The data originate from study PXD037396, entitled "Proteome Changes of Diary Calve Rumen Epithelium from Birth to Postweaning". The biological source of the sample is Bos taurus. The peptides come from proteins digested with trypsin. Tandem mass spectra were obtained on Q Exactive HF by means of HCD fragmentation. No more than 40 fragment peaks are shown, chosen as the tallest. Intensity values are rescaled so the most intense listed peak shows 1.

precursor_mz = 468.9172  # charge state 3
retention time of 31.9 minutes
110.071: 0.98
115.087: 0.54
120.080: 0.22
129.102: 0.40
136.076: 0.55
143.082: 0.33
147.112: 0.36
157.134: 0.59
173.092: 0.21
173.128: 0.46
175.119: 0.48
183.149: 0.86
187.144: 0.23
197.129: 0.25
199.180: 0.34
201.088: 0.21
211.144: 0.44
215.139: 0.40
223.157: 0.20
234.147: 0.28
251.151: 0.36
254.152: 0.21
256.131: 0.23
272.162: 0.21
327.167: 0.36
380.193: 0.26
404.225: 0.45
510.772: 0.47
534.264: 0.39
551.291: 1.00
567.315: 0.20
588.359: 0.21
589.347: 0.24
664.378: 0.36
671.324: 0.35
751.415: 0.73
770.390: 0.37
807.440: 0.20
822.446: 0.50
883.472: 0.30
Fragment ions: 147.112 is y1, 234.147 is y2, 534.264 is y4, 671.324 is y5, 770.390 is y6, 883.472 is y7, 510.772 is y8^2, 567.315 is y9^2, 143.082 is b2, 129.102 is y1-H2O, 327.167 is y5-H2O^2, 115.087 is a2, 380.193 is internal ELH, 110.071 is imm H
Rank 1: AAELHLVHWNSK (prob. 99%)
PTMs: none; Chemical formula: C64H97N19O17; Cleavages seen: 9 of 11; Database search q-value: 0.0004; Protein match: Carbonic anhydrase 3 (CA3, Q3SZX4); Taxon: Bos taurus; Cleavage: one end was not made by the enzyme; Residues whose order the peaks leave open: W9-N10